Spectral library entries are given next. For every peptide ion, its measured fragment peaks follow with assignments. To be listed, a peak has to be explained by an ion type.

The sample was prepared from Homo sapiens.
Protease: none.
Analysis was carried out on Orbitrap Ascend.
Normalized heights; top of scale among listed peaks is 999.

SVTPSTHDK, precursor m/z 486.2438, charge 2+
110.072 : 31 = Imm-H
129.102 : 81 = y1-H2O
130.087 : 37 = y1-NH3
147.113 : 23 = y1
159.113 : 537 = a2
187.108 : 117 = b2
262.141 : 25 = y2
288.157 : 70 = b3
381.189 : 39 = y3-H2O
384.189 : 102 = y7-H2O++
393.193 : 232 = y7++
477.242 : 82 = precursor-H2O++
500.247 : 45 = y4
538.227 : 44 = int. PSTHD
587.279 : 93 = y5
684.332 : 999 = y6
785.381 : 522 = y7
Probability: 0.99

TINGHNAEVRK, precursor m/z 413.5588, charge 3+
110.071 : 170 = Imm-H
129.102 : 156 = y1-H2O
130.086 : 102 = y1-NH3
187.144 : 899 = a2
301.187 : 356 = a3
402.283 : 140 = y3
602.362 : 110 = y5
716.408 : 404 = y6
853.465 : 360 = y7
910.484 : 109 = y8
1007.502 : 441 = y9-NH3
1024.529 : 999 = y9
Probability: 0.99